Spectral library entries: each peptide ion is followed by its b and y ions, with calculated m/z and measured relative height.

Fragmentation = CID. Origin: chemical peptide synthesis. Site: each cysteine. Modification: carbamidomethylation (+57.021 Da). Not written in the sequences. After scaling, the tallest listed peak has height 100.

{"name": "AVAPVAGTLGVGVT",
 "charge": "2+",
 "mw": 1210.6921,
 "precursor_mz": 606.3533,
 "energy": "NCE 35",
 "mz": [219.134, 242.150, 276.155, 339.203, 375.224, 432.245, 438.271, 509.308, 545.329, 566.330, 646.377, 667.377, 703.398, 774.436, 780.461, 837.483, 936.551, 970.557, 993.573, 1092.641],
 "rel_int": [2, 10, 7, 3, 3, 10, 57, 31, 17, 29, 21, 12, 29, 100, 16, 3, 38, 31, 19, 17],
 "ion": ["y2", "b3", "y3", "b4", "y4", "y5", "b5", "b6", "y6", "b7", "y7", "b8", "y8", "y9", "b9", "b10", "b11", "y11", "b12", "b13"]}

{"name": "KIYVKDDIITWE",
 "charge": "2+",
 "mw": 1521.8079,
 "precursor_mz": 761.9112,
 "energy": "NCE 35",
 "mz": [242.186, 334.140, 405.250, 435.187, 488.279, 504.318, 544.821, 548.271, 559.790, 595.345, 632.413, 661.356, 688.385, 697.864, 747.440, 862.467, 891.409, 975.551, 1019.504, 1088.635, 1118.573, 1189.683, 1281.636, 1375.762, 1394.720],
 "rel_int": [2, 26, 4, 17, 1, 17, 3, 7, 2, 5, 13, 4, 62, 4, 7, 13, 1, 30, 16, 100, 9, 60, 27, 1, 15],
 "ion": ["b2", "y2", "b3", "y3", "b8²⁺", "b4", "b9²⁺", "y4", "y9²⁺", "b10²⁺", "b5", "y5", "b11²⁺", "y11²⁺", "b6", "b7", "y7", "b8", "y8", "b9", "y9", "b10", "y10", "b11", "y11"]}

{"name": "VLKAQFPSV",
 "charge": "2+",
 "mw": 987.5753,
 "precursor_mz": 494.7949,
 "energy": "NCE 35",
 "mz": [205.118, 213.160, 302.171, 341.255, 392.739, 412.292, 436.255, 445.261, 449.239, 540.350, 577.298, 648.335, 687.419, 776.430, 784.472, 871.504, 889.514],
 "rel_int": [6, 29, 81, 6, 15, 7, 44, 7, 84, 76, 3, 16, 88, 100, 3, 8, 7],
 "ion": ["y2", "b2", "y3", "b3", "b7²⁺", "b4", "b8²⁺", "y8²⁺", "y4", "b5", "y5", "y6", "b6", "y7", "b7", "b8", "y8"]}

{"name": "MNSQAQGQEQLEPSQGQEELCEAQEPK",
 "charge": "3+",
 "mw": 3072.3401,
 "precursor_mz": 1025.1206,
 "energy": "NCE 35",
 "mz": [373.208, 501.267, 572.304, 660.277, 701.346, 773.346, 845.357, 861.377, 865.388, 929.910, 974.400, 986.452, 1050.481, 1102.458, 1103.504, 1115.002, 1207.542, 1215.542, 1232.546, 1271.572, 1307.090, 1344.585, 1417.626, 1729.770],
 "rel_int": [1, 1, 2, 1, 3, 2, 1, 6, 100, 21, 5, 5, 2, 3, 4, 4, 5, 9, 2, 4, 5, 39, 3, 2],
 "ion": ["y3", "y4", "y5", "b6", "y6", "y13²⁺", "b8", "y7", "y15²⁺", "y16²⁺", "b9", "y17²⁺", "y18²⁺", "b10", "y9", "y19²⁺", "y21²⁺", "b11", "y10", "y22²⁺", "y23²⁺", "b12", "y12", "y15"]}

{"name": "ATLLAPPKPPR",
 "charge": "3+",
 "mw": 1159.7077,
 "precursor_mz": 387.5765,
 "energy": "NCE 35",
 "mz": [173.092, 346.216, 369.224, 381.735, 438.277, 494.819, 545.343],
 "rel_int": [9, 5, 1, 26, 28, 100, 3],
 "ion": ["b2", "y6²⁺", "y3", "y7²⁺", "y8²⁺", "y9²⁺", "y10²⁺"]}

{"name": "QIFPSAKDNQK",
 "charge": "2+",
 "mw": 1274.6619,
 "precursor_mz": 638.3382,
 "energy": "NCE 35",
 "mz": [242.150, 389.214, 444.233, 504.241, 517.767, 565.285, 574.309, 887.462, 1034.526],
 "rel_int": [15, 38, 31, 15, 46, 8, 15, 100, 38],
 "ion": ["b2", "y3", "y8²⁺", "y4", "y9²⁺", "b10²⁺", "y10²⁺", "b8", "y9"]}

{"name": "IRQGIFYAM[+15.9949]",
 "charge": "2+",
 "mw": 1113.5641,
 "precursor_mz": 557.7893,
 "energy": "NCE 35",
 "mz": [166.053, 237.090, 270.192, 398.251, 400.154, 439.748, 455.272, 475.266, 501.247, 547.222, 568.357, 660.306, 715.425, 717.328, 845.386, 878.488, 949.525, 1001.487],
 "rel_int": [20, 48, 13, 4, 61, 3, 6, 19, 2, 78, 93, 4, 83, 4, 27, 87, 100, 2],
 "ion": ["y1", "y2", "b2", "b3", "y3", "b7²⁺", "b4", "b8²⁺", "y8²⁺", "y4", "b5", "y5", "b6", "y6", "y7", "b7", "b8", "y8"]}

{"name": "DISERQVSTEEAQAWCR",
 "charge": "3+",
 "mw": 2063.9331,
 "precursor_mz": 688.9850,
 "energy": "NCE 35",
 "mz": [229.118, 296.637, 335.150, 360.666, 396.185, 414.714, 458.230, 460.706, 508.754, 521.229, 525.227, 573.275, 575.751, 592.266, 601.294, 619.267, 637.797, 668.801, 673.315, 720.325, 729.353, 737.344, 772.863, 791.362, 810.881, 828.421, 865.903, 875.402, 915.453, 918.918, 920.404, 945.918, 975.460, 1016.501, 1049.447, 1145.543, 1150.495, 1237.527, 1274.586, 1345.623],
 "rel_int": [1, 2, 27, 5, 4, 3, 4, 2, 2, 100, 3, 13, 8, 65, 8, 14, 23, 7, 42, 46, 6, 34, 91, 23, 2, 24, 53, 2, 10, 30, 19, 78, 1, 6, 4, 6, 3, 2, 3, 5],
 "ion": ["b2", "y4²⁺", "y2", "y5²⁺", "y6²⁺", "b7²⁺", "b8²⁺", "y7²⁺", "b9²⁺", "y3", "y8²⁺", "b10²⁺", "y9²⁺", "y4", "b5", "y10²⁺", "b11²⁺", "y11²⁺", "b12²⁺", "y5", "b6", "b13²⁺", "b14²⁺", "y6", "y13²⁺", "b7", "b15²⁺", "y14²⁺", "b8", "y15²⁺", "y7", "b16²⁺", "y16²⁺", "b9", "y8", "b10", "y9", "y10", "b11", "b12"]}

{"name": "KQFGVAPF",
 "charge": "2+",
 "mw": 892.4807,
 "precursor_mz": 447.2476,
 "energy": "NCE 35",
 "mz": [257.161, 263.139, 316.182, 334.176, 364.708, 404.229, 433.245, 490.266, 560.319, 631.356, 637.334],
 "rel_int": [1, 92, 1, 94, 14, 4, 3, 3, 100, 94, 5],
 "ion": ["b2", "y2", "b6²⁺", "y3", "b7²⁺", "b3", "y4", "y5", "b5", "b6", "y6"]}

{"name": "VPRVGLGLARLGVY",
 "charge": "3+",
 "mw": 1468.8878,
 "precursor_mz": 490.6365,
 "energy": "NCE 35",
 "mz": [182.081, 281.150, 396.242, 424.753, 432.277, 451.255, 452.298, 481.295, 510.327, 566.869, 595.380, 607.356, 622.404, 637.391, 644.914, 678.393, 679.425, 685.917, 791.477, 792.509, 848.499],
 "rel_int": [9, 2, 12, 4, 6, 5, 5, 7, 9, 7, 18, 4, 5, 2, 100, 14, 9, 8, 1, 2, 2],
 "ion": ["y1", "y2", "y7²⁺", "y8²⁺", "b9²⁺", "y4", "b4", "y9²⁺", "b10²⁺", "b11²⁺", "b12²⁺", "y5", "b6", "y12²⁺", "b13²⁺", "y6", "b7", "y13²⁺", "y7", "b8", "y8"]}